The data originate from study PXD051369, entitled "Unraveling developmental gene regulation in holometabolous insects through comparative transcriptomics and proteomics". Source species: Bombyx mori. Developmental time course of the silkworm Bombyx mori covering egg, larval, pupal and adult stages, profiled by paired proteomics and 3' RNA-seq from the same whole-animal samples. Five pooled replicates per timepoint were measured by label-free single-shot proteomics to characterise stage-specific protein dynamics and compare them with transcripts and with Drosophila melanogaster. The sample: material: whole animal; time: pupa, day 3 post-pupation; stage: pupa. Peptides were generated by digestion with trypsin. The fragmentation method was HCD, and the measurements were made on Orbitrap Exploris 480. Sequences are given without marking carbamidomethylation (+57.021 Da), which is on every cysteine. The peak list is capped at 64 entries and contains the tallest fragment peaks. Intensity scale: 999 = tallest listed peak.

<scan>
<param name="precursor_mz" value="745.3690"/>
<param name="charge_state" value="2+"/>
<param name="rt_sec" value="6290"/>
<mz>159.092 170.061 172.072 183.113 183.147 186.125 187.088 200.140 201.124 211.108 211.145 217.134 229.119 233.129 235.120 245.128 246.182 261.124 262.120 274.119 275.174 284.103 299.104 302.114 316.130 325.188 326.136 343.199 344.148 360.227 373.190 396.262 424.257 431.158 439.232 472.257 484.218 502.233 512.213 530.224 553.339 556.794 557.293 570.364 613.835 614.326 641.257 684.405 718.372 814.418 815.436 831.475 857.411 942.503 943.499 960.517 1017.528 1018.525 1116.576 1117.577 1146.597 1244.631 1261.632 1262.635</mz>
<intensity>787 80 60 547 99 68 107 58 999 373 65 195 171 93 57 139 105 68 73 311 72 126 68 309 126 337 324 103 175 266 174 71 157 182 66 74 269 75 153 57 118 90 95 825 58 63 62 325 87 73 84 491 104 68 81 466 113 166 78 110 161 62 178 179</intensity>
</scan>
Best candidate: EVDWEFNPLNVK, near certain
PTMs: none
Calculated monoisotopic mass: 1488.7249 Da
Mass error: -1.0 ppm
Intensity explained: 70%
Source protein: H(+)-transporting two-sector ATPase (100037424, A1E9B3)
Taxon: Bombyx mori
Residues whose order the peaks leave open: E1-V2, P8-L9, V11-K12
Fragment annotation: Imm-W at 159.092 | a2+ at 201.124 | b2-H2O+ at 211.108 | int. PL at 211.145 | b2+ at 229.119 | y2+ at 246.182 | int. FN at 262.120 | int. DW-CO at 274.119 | int. DW at 302.114 | int. WE at 316.130 | int. NPL at 325.188 | b3-H2O+ at 326.136 | y3-NH3+ at 343.199 | b3+ at 344.148 | y3+ at 360.227 | int. PLNV at 424.257 | int. DWE at 431.158 | int. NPLN at 439.232 | int. FNPL at 472.257 | a4+ at 502.233 | b4-H2O+ at 512.213 | b4+ at 530.224 | y5-NH3+ at 553.339 | y5+ at 570.364 | b5-H2O+ at 641.257 | y6+ at 684.405 | y7+ at 831.475 | y8-H2O+ at 942.503 | y8-NH3+ at 943.499 | y8+ at 960.517 | y9+ at 1146.597 | y10+ at 1261.632 | y10+ M+1 at 1262.635